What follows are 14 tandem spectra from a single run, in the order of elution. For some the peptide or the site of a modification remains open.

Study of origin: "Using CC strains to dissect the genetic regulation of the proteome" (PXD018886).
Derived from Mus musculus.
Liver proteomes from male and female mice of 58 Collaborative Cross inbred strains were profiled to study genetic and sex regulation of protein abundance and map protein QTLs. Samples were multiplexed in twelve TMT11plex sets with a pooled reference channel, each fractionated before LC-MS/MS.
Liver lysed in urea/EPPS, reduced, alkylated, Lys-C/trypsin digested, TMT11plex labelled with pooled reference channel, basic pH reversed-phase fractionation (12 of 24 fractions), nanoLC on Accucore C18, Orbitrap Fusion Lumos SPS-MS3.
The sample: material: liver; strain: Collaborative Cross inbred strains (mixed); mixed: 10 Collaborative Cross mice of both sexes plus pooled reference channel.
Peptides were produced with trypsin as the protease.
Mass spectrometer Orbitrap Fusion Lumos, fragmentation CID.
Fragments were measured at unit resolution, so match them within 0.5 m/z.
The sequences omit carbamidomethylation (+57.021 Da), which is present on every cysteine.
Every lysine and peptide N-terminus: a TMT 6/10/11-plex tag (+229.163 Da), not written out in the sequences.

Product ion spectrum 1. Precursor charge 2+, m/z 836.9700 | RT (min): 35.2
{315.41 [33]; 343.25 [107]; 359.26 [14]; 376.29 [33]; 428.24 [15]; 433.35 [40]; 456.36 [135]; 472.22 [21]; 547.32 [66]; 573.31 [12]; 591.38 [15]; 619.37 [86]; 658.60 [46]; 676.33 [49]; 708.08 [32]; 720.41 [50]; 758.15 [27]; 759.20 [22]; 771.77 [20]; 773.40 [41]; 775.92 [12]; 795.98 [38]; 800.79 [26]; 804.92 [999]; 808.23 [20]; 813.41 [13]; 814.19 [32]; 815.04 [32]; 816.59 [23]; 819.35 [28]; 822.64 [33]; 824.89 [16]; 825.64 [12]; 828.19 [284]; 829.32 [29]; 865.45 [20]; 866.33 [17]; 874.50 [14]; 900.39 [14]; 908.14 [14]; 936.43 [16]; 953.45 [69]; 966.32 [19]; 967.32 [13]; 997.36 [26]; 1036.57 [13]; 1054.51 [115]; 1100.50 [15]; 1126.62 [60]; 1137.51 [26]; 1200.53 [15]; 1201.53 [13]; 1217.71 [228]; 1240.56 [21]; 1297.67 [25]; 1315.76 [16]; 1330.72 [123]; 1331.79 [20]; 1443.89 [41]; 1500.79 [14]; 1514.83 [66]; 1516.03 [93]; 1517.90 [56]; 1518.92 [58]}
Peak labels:
b1 343.25
y1 376.29
y2 433.35
b2 456.36
y3 547.32
a3 591.38
b3 619.37
y4 676.33
b4 720.41
b5-H2O 816.59
parent-H2O++ 828.19
y6 953.45
y7-H2O 1036.57
y7 1054.51
b7 1126.62
y8 1217.71
b8 1240.56
b9 1297.67
y9 1330.72
y9 isotope 1331.79
Proposed sequence: LIYTNYENGK
Match confidence: 99%
Chemical formula: C71[13C]8H123N15[15N]2O22 | Taxon: Mus musculus | Peptide ends: one end was not made by the enzyme

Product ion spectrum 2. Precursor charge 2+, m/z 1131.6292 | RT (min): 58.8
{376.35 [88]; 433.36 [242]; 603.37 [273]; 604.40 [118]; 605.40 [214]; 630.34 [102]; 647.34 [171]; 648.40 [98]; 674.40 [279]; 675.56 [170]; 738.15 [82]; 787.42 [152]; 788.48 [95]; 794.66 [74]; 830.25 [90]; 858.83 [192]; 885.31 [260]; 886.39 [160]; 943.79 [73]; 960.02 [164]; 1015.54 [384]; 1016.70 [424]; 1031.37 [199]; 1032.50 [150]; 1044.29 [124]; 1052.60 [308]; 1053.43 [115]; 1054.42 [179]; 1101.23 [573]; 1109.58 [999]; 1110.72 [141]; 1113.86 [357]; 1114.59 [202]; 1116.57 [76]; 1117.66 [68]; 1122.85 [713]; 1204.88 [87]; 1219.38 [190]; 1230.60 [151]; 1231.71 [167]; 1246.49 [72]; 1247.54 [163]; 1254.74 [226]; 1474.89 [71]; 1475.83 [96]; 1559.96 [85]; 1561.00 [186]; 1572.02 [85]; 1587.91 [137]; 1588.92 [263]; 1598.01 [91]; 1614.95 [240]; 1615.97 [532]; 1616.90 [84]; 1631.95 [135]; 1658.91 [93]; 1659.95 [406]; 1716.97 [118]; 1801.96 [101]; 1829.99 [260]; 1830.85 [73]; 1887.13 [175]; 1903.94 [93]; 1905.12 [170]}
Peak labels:
y1 376.35
y2 433.36
y4 603.37
y4 isotope 604.40
b3-NH3 630.34
b3 647.34
y5 674.40
y6 787.42
y6 isotope 788.48
b12++ 794.66
b6-NH3 885.31
b6-NH3 isotope 886.39
b16++ 943.79
y8 1015.54
b7 1031.37
b7 isotope 1032.50
y9 1116.57
y10 1230.60
b9 1246.49
b11 1474.89
b12 1587.91
y14 1614.95
b13 1658.91
Proposed sequence: NFRPGTENTPMIAGLGK as its M+1 isotope
Match confidence: 80%
Alternative assignments: NFRPGTEN[Deamidated]TPMIAGLGK (prob. 15%)
Taxon: Mus musculus

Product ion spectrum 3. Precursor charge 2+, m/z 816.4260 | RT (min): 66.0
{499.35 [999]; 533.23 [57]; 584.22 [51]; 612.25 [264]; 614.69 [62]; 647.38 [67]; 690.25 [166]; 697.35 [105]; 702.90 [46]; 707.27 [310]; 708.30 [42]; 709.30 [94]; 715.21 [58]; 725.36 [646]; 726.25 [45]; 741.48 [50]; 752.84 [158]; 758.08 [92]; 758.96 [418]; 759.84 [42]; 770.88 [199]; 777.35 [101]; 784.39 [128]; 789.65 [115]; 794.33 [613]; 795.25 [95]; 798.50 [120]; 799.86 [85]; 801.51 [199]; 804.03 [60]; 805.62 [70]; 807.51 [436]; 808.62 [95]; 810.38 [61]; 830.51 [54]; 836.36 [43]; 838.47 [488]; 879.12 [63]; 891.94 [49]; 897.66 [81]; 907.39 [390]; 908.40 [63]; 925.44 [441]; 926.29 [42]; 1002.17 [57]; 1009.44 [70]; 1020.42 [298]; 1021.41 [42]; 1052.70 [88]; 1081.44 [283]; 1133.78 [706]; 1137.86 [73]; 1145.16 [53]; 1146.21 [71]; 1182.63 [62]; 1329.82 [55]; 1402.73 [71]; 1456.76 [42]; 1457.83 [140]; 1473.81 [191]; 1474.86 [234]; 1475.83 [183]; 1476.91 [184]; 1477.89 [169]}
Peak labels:
b3 499.35
a4 584.22
b4 612.25
y5-NH3 690.25
a5 697.35
y5 707.27
b5 725.36
b5 isotope 726.25
y6-NH3 777.35
y6 794.33
y6 isotope 795.25
parent-H2O++ 807.51
a6 810.38
b6 838.47
y7 907.39
y7 isotope 908.40
b7 925.44
b7 isotope 926.29
y8 1020.42
y8 isotope 1021.41
y9 1133.78
b9 1182.63
b11 1457.83
Proposed sequence: GDD[Dehydrated]ILLSPCFQR
Match confidence: 45%
Alternative assignments: GD[Dehydrated]DILLSPCFQR (prob. 45%)
Taxon: Mus musculus

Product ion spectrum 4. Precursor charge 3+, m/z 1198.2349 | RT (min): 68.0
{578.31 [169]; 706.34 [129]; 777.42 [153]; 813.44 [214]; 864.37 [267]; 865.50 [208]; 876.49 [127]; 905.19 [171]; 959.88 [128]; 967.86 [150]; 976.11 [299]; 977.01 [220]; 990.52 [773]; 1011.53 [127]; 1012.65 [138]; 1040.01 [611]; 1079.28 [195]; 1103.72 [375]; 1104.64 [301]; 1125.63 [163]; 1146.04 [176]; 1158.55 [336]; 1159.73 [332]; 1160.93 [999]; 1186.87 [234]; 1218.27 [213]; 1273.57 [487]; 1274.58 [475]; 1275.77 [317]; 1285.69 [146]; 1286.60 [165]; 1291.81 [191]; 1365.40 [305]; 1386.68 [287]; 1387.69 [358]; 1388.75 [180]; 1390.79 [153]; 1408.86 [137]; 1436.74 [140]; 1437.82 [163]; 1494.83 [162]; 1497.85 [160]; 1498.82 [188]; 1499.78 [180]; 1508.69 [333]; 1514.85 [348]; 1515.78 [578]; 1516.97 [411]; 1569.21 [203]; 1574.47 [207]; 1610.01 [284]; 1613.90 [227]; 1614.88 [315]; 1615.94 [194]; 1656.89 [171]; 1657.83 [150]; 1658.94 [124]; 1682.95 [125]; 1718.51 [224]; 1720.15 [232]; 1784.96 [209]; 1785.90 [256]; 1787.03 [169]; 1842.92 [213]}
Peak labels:
y3 578.31
y4 706.34
y5 777.42
b6 813.44
y6 864.37
b16++ 990.52
y7 1011.53
b17++ 1040.01
y17++ 1079.28
y8 1125.63
b9 1158.55
y18++ 1160.93
y19++ 1218.27
b10 1273.57
b10 isotope 1274.58
y9 1285.69
b21++ 1291.81
b22++ 1365.40
y10 1386.68
y22++ 1390.79
b23++ 1408.86
b11 1436.74
y11 1514.85
y12 1613.90
b13 1656.89
b13 isotope 1657.83
b14 1785.90
b14 isotope 1787.03
b15 1842.92
Proposed sequence: NLGGLETEDDYGYQ[Deamidated]GHVQTCNFSAQMAK
Match confidence: 70%
Alternative assignments: NLGGLETEDDYGYQGHVQ[Deamidated]TCNFSAQMAK (prob. 5%)

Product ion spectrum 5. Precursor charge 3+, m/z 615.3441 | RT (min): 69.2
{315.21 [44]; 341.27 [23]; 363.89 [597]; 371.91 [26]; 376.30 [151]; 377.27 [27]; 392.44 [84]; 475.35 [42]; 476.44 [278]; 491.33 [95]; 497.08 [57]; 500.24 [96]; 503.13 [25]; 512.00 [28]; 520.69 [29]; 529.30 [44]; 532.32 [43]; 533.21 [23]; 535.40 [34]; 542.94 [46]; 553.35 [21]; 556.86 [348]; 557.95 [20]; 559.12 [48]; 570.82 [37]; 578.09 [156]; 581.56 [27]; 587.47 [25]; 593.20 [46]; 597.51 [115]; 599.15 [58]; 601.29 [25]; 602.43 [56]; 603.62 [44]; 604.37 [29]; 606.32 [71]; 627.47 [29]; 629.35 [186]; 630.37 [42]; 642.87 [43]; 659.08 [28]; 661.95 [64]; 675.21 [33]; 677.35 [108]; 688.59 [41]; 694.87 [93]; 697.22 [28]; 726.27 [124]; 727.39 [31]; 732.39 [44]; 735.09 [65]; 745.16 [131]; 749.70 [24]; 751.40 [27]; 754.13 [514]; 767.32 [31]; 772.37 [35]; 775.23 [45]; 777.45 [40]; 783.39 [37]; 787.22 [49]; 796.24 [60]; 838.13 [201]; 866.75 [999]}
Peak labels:
y1 376.30
y1 isotope 377.27
y2 491.33
b6++ 500.24
b7++ 556.86
b3 627.47
b9++ 677.35
b10-H2O++ or b10-NH3++ 726.27
y4 732.39
Proposed sequence: HLFCPDLLQDK
Match confidence: 95%
Chemical formula: C78[13C]8H136N18[15N]2O22S | Taxon: Mus musculus | Peptide ends: one end was not made by the enzyme

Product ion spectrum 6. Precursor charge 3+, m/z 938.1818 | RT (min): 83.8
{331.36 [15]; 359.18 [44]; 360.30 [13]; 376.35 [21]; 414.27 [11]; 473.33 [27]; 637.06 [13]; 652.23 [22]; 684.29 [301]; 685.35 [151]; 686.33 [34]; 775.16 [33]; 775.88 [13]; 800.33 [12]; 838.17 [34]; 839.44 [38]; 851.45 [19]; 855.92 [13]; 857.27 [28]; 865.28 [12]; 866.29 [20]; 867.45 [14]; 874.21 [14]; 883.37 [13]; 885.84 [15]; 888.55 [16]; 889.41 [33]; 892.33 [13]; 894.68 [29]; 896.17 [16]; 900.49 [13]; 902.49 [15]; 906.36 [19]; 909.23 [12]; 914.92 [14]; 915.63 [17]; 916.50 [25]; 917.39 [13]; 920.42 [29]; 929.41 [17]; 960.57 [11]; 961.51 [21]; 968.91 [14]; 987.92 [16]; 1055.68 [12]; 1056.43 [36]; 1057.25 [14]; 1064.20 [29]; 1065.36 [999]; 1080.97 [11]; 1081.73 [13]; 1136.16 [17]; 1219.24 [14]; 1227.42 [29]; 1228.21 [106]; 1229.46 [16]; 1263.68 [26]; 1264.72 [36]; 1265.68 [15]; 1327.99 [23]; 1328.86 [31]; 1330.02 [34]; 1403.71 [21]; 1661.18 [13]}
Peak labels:
y1 376.35
y3 652.23
b4 684.29
b4 isotope 685.35
y21++ 1227.42
y10 1263.68
Proposed sequence: EPLDPSQRPLGEPSAGLGEYLK as its M+1 isotope
Match confidence: 45%
Alternative assignments: EPLDPSQ[Deamidated]RPLGEPSAGLGEYLK (prob. 15%)

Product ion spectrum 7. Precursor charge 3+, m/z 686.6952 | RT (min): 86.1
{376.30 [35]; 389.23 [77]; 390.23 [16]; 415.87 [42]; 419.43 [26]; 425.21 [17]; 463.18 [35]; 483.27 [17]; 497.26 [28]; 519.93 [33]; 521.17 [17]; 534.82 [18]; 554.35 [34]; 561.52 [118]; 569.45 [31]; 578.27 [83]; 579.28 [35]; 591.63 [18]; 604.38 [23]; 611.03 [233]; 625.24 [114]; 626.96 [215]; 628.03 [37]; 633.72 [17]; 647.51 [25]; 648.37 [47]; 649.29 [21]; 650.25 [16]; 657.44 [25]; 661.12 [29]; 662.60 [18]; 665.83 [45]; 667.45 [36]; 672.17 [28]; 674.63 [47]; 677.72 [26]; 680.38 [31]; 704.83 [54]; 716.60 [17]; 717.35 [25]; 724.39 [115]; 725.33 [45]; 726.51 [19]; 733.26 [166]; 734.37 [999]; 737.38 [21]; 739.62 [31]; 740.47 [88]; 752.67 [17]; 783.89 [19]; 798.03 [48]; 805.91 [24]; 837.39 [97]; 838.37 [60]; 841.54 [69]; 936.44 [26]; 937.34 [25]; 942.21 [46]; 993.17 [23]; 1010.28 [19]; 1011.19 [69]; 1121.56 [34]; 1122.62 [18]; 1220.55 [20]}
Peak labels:
y7++ 419.43
y4 554.35
b7++ 561.52
b3 604.38
b8++ 611.03
y5 625.24
b9++ 667.45
y6 724.39
y6 isotope 725.33
b4 733.26
y7 837.39
y7 isotope 838.37
y8 936.44
b7 1121.56
b7 isotope 1122.62
b8 1220.55
Proposed sequence: MQDEPYQVLVAELHR as its M+1 isotope
Match confidence: 99%
Chemical formula: C88[13C]4H146N23[15N]O27S | Taxon: Mus musculus

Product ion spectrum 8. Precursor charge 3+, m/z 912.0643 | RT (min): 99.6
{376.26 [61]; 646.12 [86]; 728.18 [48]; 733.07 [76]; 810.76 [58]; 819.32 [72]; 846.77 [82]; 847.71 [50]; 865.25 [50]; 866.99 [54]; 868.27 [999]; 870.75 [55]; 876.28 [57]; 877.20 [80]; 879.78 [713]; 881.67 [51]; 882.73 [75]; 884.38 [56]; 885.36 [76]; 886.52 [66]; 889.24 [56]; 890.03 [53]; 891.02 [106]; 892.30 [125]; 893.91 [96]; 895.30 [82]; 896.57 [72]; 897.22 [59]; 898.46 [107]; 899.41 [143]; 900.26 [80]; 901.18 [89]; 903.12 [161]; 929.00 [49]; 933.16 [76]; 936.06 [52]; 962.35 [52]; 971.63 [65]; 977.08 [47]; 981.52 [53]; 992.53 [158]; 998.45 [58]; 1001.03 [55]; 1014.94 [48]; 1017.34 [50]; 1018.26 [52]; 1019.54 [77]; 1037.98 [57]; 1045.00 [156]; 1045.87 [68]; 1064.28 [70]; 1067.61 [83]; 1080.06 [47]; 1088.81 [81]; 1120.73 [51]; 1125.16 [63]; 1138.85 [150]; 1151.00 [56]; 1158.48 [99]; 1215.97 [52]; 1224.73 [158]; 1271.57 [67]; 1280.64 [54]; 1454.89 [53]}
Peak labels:
y7 646.12
y9 846.77
y9 isotope 847.71
b24+++ 868.27
b6 879.78
b17-H2O++ 992.53
b18++ 1045.00
b8 1067.61
b9 or b20++ 1138.85
b21-H2O++ or y23-H2O++ 1158.48
b22++ 1224.73
b12 1454.89
Proposed sequence: NGSYDIGMACGVESMSLSGMGNPGN
Match confidence: 90%
Chemical formula: C107[13C]4H177N30[15N]O41S4 | Taxon: Mus musculus | Peptide ends: one end was not made by the enzyme

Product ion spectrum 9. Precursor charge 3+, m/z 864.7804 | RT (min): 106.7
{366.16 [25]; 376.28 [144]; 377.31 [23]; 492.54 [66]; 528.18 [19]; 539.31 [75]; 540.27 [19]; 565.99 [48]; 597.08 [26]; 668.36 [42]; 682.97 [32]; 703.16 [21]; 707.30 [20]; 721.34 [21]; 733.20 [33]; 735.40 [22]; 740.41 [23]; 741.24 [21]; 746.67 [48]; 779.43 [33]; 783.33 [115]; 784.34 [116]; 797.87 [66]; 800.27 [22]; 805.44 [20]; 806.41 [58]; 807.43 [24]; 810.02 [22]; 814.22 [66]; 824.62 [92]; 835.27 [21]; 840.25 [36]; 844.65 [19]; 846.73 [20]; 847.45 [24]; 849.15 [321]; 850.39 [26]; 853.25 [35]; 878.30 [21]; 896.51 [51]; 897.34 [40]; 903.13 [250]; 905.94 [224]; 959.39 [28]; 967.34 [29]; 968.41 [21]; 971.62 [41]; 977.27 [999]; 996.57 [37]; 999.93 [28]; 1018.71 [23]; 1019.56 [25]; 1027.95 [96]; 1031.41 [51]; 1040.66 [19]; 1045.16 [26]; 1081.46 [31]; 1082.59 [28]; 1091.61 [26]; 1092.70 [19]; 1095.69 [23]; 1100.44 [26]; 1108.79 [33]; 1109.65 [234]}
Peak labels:
y1 376.28
y1 isotope 377.31
y2 539.31
y2 isotope 540.27
y3 668.36
b4 707.30
y4 783.33
b5 806.41
b5 isotope 807.43
b14++ 849.15
y5 896.51
b15++ 905.94
b17++ 1027.95
y7 1081.46
b8 1091.61
b8 isotope 1092.70
Proposed sequence: QFTTVVADTGDFNAIDEYK
Match confidence: 90%
Chemical formula: C111[13C]8H180N24[15N]2O38

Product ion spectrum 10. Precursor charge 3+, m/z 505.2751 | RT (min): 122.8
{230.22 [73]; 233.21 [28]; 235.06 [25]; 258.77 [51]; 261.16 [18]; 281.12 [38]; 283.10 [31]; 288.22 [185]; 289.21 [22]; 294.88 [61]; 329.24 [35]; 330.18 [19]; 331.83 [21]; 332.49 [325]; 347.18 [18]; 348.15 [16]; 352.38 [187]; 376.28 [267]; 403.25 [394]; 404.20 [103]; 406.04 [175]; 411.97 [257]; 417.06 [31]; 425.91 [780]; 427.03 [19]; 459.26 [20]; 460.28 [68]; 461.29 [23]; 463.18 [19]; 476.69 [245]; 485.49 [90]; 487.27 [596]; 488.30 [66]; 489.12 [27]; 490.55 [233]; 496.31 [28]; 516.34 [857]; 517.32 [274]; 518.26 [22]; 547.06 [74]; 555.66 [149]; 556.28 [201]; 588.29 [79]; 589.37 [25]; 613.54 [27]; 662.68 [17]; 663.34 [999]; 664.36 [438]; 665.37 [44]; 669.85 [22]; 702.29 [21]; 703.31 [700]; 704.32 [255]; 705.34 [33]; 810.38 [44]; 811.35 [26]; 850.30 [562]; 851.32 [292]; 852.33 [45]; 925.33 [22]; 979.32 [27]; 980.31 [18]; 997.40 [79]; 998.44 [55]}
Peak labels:
y4++ 258.77
y2 288.22
b1 329.24
y5++ 332.49
b4++ 352.38
y3 403.25
y3 isotope 404.20
y6++ 406.04
b5++ 425.91
b2 460.28
b2 isotope 461.29
y4 516.34
y4 isotope 517.32
b7++ 556.28
b3 588.29
b3 isotope 589.37
y5 663.34
y5 isotope 664.36
b9++ 669.85
b4 703.31
b4 isotope 704.32
y6 810.38
y6 isotope 811.35
b5 850.30
b5 isotope 851.32
y7 925.33
b6 997.40
b6 isotope 998.44
Proposed sequence: VMQDFFIDLR as its M+1 isotope
Match confidence: 99%
Chemical formula: C67[13C]4H110N15[15N]O18S

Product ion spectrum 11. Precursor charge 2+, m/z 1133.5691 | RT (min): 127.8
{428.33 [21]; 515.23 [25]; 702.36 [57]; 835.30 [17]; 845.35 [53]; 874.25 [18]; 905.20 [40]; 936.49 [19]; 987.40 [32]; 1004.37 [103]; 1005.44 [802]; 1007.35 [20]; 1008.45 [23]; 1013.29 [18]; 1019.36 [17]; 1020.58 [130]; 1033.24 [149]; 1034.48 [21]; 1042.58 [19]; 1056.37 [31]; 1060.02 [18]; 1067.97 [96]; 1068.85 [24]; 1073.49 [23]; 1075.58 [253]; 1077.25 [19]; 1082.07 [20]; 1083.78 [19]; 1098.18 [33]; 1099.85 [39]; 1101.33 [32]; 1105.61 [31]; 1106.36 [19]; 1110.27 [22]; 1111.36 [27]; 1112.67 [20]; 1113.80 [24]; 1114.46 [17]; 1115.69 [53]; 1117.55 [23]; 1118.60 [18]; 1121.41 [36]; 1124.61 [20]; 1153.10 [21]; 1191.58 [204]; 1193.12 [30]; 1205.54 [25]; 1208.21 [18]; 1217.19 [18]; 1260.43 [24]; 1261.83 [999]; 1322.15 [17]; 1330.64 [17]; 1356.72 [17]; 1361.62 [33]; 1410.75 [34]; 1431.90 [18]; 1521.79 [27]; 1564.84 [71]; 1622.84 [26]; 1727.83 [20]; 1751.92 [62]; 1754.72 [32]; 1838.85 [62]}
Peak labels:
y4 428.33
y5 515.23
b8 1004.37
y9 1005.44
b9 1075.58
y10 1191.58
b10 1261.83
y12 1361.62
b12 1521.79
b13 1622.84
b14 1751.92
b15 1838.85
Proposed sequence: AGFEAAEVAWPYTESPQAL
Match confidence: 90%
Chemical formula: C102[13C]4H153N22[15N]O32 | Taxon: Mus musculus | Peptide ends: one end was not made by the enzyme

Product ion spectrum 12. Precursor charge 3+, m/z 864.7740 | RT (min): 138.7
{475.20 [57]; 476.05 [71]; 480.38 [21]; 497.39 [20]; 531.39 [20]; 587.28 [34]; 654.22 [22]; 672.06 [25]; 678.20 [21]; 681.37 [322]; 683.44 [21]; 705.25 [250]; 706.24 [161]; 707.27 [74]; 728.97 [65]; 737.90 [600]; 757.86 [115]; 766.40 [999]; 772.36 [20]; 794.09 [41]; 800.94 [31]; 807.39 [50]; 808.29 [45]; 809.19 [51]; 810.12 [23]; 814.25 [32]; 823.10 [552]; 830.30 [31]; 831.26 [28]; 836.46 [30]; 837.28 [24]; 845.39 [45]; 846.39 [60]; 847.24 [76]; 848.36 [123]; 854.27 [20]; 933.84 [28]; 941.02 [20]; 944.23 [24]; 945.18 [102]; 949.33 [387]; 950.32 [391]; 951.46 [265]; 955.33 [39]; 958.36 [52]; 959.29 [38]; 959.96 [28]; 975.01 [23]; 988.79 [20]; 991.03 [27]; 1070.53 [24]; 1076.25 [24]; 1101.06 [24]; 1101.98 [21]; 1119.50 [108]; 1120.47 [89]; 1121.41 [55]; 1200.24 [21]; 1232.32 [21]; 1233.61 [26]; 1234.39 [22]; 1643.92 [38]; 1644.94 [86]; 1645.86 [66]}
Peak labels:
y7++ 475.20
b3 497.39
y5 705.25
y12++ 737.90
b6 845.39
y7 949.33
b7 958.36
b7 isotope 959.29
y9 1119.50
y9 isotope 1120.47
b13 1643.92
Proposed sequence: PGLGQYLCNQLGLPFPCLCR
Match confidence: 90%
Chemical formula: C112[13C]4H183N30[15N]O30S3 | Taxon: Mus musculus

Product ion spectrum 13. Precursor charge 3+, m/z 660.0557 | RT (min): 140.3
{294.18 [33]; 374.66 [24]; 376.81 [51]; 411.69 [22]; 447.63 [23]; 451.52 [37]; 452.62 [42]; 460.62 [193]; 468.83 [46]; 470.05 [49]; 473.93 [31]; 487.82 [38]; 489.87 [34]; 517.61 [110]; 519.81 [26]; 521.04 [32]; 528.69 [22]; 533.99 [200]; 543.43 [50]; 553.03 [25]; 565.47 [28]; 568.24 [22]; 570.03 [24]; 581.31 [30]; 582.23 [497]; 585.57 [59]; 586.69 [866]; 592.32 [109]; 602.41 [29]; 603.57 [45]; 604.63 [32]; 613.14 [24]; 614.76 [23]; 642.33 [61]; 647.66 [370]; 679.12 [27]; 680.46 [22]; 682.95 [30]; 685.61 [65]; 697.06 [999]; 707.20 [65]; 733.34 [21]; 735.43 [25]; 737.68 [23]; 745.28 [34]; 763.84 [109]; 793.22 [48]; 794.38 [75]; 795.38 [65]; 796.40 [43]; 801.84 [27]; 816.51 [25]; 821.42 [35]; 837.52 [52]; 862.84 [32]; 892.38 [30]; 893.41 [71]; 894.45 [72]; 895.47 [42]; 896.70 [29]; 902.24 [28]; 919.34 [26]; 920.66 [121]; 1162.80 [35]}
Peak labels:
b6++ 460.62
b7++ 517.61
b8++ 582.23
y3 586.69
b9++ 647.66
y4 685.61
b10++ 697.06
y5 816.51
b5 821.42
b6 920.66
b8 1162.80
Proposed sequence: SFM[Oxidation]PIVLEMVPLK
Match confidence: 70%

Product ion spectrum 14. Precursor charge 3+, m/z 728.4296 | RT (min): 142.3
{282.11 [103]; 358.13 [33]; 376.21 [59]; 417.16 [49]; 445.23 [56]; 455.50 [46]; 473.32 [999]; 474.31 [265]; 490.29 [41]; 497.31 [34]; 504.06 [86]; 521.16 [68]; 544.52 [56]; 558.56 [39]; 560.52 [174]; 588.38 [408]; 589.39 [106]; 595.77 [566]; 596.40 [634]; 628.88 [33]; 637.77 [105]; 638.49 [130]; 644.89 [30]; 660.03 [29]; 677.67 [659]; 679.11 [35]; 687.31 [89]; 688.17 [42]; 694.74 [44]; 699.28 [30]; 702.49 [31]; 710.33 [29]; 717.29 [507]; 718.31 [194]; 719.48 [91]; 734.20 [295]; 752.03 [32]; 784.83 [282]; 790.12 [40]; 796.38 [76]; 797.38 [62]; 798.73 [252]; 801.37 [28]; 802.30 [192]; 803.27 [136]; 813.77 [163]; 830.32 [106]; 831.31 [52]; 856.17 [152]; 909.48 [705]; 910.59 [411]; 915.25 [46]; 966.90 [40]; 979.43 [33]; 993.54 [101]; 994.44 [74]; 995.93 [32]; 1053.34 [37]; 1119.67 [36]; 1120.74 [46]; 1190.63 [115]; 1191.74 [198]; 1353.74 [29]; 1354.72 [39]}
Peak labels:
y1-H2O 358.13
y1 376.21
y2 473.32
y2 isotope 474.31
y6++ 497.31
b7++ 504.06
b8++ 560.52
y3 588.38
b9++ 595.77
y9-H2O++ 628.88
y9++ 637.77
b10++ 677.67
y4-H2O 699.28
y4 717.29
y4 isotope 718.31
b11++ 734.20
b5 796.38
b12++ 798.73
y5 830.32
y5 isotope 831.31
b13++ 856.17
b6 909.48
b6 isotope 910.59
y6 993.54
y6 isotope 994.44
b8 1119.67
b9 1190.63
b10 1353.74
Proposed sequence: PLNELLPLAYIEDPK
Match confidence: 99%
Chemical formula: C97[13C]8H169N19[15N]2O28